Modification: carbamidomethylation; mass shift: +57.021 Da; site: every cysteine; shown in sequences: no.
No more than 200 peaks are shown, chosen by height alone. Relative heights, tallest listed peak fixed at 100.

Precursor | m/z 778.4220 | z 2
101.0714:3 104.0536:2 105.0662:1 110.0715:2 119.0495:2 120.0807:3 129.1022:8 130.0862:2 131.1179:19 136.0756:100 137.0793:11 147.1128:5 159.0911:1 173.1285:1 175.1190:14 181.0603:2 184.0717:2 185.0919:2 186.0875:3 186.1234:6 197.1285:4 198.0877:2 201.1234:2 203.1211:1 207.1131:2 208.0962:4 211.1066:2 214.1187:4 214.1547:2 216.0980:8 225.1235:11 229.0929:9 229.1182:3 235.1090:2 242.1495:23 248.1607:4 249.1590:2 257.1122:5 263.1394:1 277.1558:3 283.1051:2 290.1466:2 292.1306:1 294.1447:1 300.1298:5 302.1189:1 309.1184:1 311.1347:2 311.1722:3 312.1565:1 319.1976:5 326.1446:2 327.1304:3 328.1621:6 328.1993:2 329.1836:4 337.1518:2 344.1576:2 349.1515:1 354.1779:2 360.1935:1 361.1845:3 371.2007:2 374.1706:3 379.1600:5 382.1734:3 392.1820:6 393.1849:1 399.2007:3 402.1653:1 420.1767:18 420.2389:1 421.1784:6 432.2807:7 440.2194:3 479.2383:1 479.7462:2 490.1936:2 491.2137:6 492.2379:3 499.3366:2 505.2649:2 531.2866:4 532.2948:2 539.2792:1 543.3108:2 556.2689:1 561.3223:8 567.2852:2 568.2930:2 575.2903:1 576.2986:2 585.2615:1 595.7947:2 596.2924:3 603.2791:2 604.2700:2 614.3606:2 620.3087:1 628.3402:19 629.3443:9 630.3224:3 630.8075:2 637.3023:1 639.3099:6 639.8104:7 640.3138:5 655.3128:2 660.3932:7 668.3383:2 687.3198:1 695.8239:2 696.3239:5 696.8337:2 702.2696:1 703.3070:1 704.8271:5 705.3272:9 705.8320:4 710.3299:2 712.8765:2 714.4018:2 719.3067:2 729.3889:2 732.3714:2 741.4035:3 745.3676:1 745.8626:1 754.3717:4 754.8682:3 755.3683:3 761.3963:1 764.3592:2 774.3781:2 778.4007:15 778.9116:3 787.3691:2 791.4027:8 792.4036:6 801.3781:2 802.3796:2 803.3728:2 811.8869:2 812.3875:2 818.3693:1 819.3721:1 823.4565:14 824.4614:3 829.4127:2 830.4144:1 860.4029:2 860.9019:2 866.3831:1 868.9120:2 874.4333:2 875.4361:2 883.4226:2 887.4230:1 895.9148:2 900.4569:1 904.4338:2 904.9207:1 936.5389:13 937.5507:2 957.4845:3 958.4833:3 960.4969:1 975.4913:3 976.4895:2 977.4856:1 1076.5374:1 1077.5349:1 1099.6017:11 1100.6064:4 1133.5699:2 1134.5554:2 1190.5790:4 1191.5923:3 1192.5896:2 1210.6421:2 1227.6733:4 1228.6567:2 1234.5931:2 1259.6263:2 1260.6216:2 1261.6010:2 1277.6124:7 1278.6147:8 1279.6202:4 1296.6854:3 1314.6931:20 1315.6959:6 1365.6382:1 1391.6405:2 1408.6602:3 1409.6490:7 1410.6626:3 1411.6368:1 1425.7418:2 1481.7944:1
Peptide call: LQSQYLYVELATK 99%
Formula: C72H114N16O22; Calculated monoisotopic mass: 1554.8294 Da; Mass error: +0.1 ppm; Backbone bonds with an ion: 11 of 12; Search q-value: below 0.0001; Organism: Mus musculus; Residues the ladder does not order: L1-Q2
Labelled peaks: 136.0756 [imm. Y]; 242.1495 [b2]; 1314.6931 [y11]; 823.4565 [y7]; 936.5389 [y8]; 1099.6017 [y9]; 225.1235 [b2-NH3]; 137.0793 [imm. Y isotope]; 129.1022 [y1-H2O]; 216.0980 [int(QS)]; 561.3223 [y5]; 432.2807 [y4]; 660.3932 [y6]; 392.1820 [int(YVE)]; 1315.6959 [y11 isotope]; 379.1600 [int(SQY)]; 319.1976 [y3]; 147.1128 [y1]; 248.1607 [y2]; 329.1836 [b3]; 1100.6064 [y9 isotope]; 824.4614 [y7 isotope]; 229.1182 [int(VE)]; 440.2194 [int(YLY)]; 311.1722 [b3-H2O]; 277.1558 [int(YL)]; 101.0714 [imm. Q]; 374.1706 [int(YVE-H2O)]; 1296.6854 [y11-H2O]; 505.2649 [int(LYVE)]; 937.5507 [y8 isotope]; 214.1547 [a2]; 712.8765 [y12-H2O++]; 603.2791 [b5-NH3]; 198.0877 [int(QS-H2O)]; 130.0862 [y1-NH3]; 249.1590 [int(YL-CO)]; 344.1576 [int(QSQ)]; 1210.6421 [y10-NH3]; 543.3108 [y5-H2O]; 201.1234 [int(VE-CO)]; 211.1066 [int(VE-H2O)]; 326.1446 [int(QSQ-H2O)]; 393.1849 [int(YVE) isotope]; 263.1394 [int(YV)]; 620.3087 [b5]; 312.1565 [b3-NH3]; 292.1306 [int(QY)]

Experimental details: The sample was sourced from Mus musculus. Proteins were digested with trypsin.